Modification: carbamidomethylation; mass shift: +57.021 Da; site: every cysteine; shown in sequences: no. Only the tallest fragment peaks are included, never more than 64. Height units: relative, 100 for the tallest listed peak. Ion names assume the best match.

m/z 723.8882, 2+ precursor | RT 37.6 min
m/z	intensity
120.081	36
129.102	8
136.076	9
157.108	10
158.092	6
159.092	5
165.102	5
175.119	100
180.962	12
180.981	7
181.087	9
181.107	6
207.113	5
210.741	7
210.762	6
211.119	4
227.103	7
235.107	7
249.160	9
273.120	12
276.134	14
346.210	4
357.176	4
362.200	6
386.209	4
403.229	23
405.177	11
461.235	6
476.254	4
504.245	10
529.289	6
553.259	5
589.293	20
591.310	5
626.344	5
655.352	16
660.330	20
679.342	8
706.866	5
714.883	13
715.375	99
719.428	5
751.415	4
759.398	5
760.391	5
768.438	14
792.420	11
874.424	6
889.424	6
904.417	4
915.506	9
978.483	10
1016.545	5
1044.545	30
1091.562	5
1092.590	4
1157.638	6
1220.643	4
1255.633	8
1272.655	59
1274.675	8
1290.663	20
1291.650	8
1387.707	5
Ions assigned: 175.119 is y1, 403.229 is y3, 679.342 is y5, 792.420 is y6, 461.235 is y7++, 978.483 is y8, 1091.562 is y9, 1290.663 is y11, 655.352 is b6, 768.438 is b7, 915.506 is b8, 1044.545 is b9, 1157.638 is b10, 1272.655 is b11, 157.108 is y1-H2O, 158.092 is y1-NH3, 273.120 is y2-NH3, 386.209 is y3-NH3, 211.119 is b2-NH3, 751.415 is b7-NH3, 1255.633 is b11-NH3, 1016.545 is a9, 714.883 is parent-H2O++, 715.375 is parent-NH3++, 120.081 is imm(F)
Assignment: RAQLGEIFELDR (99%)
Modifications: none | Calculated mass: 1445.7627 Da | Mass error: -0.6 ppm | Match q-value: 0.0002 | Precursor neutral mass: 1445.762 Da

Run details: Origin (species): Arabidopsis thaliana. Conditions of this sample: strain: Col-0; genotype: wild type; material: thylakoid stroma lamellae fraction. The proteins underwent trypsin digestion. Note that the data were acquired on Q Exactive with HCD fragmentation.